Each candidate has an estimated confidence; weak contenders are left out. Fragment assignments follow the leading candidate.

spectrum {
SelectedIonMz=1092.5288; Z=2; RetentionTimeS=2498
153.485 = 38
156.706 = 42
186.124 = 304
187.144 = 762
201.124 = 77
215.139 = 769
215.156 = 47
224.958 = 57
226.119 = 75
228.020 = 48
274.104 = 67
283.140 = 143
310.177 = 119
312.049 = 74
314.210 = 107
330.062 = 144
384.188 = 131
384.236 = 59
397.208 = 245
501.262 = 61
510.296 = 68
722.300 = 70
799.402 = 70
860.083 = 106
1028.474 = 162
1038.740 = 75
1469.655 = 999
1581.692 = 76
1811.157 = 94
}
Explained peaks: 310.177 = y2, 397.208 = y3, 510.296 = y4, 799.402 = y7, 1028.474 = y9, 1469.655 = y13, 215.139 = b2, 314.210 = b3, 187.144 = a2, 186.124 = int(GK), 201.124 = int(VT), 226.119 = int(PQ), 274.104 = int(TDG)
Top candidate: TIVTDGKPQTDNDTGMISYK, very likely, 90%
Modifications: none | Chemical formula: C92H150N24O35S | Monoisotopic mass: 2183.0416 Da | Matched intensity: 75% | Neutral mass: 2183.043 Da | Order not shown by the fragments: T1-I2, T4-K7, P8-D11, N12-D13, T14-M16, Y19-K20

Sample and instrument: Enzyme used for proteolysis: trypsin.